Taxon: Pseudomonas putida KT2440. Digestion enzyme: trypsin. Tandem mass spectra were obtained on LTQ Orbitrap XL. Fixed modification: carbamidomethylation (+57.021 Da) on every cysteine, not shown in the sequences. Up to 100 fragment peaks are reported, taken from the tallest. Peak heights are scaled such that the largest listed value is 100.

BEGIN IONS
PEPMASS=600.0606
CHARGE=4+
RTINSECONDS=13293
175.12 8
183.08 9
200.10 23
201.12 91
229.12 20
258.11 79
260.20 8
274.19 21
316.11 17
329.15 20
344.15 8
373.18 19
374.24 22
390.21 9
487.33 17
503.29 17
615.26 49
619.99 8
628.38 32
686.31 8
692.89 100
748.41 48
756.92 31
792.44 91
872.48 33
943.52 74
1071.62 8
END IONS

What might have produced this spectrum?
  AADLDEAQAQEALKAAENALNLK (prob. 0.99)

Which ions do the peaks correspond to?
200.10: int. AQ, 201.12: int. DL-CO, 229.12: int. DL, 258.11: b3, 260.20: y2, 316.11: int. DEA, 329.15: int. EAQ, 374.24: y3, 487.33: y4, 615.26: b6, 628.38: y12 2+, 686.31: b7, 692.89: y13 2+, 748.41: y14-NH3 2+, 756.92: y14 2+, 792.44: y15 2+, 872.48: y8, 943.52: y9, 1071.62: y10

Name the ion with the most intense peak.
Ion: y13 2+. m/z: 692.89. Corresponds to the last 13 residues (EALKAAENALNLK), charge 2+.

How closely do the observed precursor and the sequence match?
The calculated m/z is 600.0619, so the error is -2.1 ppm.